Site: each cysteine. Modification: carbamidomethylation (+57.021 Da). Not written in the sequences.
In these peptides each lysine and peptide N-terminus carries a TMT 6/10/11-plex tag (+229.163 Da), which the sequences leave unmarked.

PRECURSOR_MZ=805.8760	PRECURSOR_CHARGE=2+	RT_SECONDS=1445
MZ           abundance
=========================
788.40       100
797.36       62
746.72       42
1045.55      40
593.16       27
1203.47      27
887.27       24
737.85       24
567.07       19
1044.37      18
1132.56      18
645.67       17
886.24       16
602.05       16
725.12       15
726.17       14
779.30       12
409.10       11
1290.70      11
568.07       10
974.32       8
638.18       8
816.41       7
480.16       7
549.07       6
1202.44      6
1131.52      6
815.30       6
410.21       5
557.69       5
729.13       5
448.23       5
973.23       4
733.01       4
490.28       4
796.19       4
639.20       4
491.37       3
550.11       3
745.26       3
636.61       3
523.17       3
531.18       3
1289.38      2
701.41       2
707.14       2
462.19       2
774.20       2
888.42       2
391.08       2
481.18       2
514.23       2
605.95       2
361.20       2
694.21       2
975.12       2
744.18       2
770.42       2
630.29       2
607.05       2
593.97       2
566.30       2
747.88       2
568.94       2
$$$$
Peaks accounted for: 391.08 [y4-H2O], 409.10 [y4], 480.16 [y5], 481.18 [y5 iso1], 549.07 [y6-H2O], 567.07 [y6], 630.29 [b4], 638.18 [y7], 639.20 [y7 iso1], 707.14 [y8-H2O], 725.12 [y8], 744.18 [b5], 796.19 [y9], 815.30 [b6], 886.24 [b7], 973.23 [b8], 1044.37 [b9], 1131.52 [b10], 1202.44 [b11], 1289.38 [b12]
Peptide: GQTNNAASASASN[Deamidated]ST (75%)
Observed mass: 1609.737 Da

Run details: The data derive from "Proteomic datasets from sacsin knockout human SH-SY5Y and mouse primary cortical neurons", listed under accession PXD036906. The sample is from Mus musculus. Proteins were cut into peptides with trypsin. Dissociation method: CID. Fragment m/z values are accurate only to about 0.5.